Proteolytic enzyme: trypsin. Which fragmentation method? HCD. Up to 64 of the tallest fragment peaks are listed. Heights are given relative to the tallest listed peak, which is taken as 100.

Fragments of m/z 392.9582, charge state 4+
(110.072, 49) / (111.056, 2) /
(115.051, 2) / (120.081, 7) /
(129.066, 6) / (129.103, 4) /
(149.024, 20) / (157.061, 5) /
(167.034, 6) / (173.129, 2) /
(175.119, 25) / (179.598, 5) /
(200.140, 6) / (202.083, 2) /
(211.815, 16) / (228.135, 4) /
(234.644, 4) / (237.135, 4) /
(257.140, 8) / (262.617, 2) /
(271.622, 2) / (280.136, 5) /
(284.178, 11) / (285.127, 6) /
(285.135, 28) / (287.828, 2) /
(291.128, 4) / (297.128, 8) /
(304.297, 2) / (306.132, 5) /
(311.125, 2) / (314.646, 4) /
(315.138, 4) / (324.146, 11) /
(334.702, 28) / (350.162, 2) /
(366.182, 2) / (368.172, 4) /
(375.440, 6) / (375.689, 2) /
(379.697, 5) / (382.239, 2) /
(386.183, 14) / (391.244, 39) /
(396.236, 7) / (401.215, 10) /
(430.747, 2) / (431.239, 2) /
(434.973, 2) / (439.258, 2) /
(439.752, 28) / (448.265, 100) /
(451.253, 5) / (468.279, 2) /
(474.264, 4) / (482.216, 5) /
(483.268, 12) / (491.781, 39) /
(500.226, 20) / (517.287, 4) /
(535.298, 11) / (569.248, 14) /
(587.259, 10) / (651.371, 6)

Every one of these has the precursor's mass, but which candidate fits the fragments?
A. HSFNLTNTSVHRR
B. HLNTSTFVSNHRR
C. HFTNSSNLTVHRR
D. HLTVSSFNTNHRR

The answer is C. Matched b and y ions stand at 4 for A, 3 for B, 13 for C and 3 for D.

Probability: 99%
Peak assignments: imm. H (110.072), imm. F (120.081), y1 (175.119), int NL-CO (200.140), int NS (202.083), int NL (228.135), y3^2+ (234.644), int VH (237.135), a2 (257.140), y4^2+ (284.178), b5-H2O^2+ (285.127), b2 (285.135), y5^2+ (334.702), b3-H2O (368.172), y6-H2O^2+ (382.239), b3 (386.183), y6^2+ (391.244), y7-H2O^2+ (439.258), y7-NH3^2+ (439.752), y7^2+ (448.265), y3-NH3 (451.253), y3 (468.279), b4-H2O (482.216), y8-NH3^2+ (483.268), y8^2+ (491.781), b4 (500.226), y9^2+ (535.298), b5-H2O (569.248), b5 (587.259), y5-NH3 (651.371)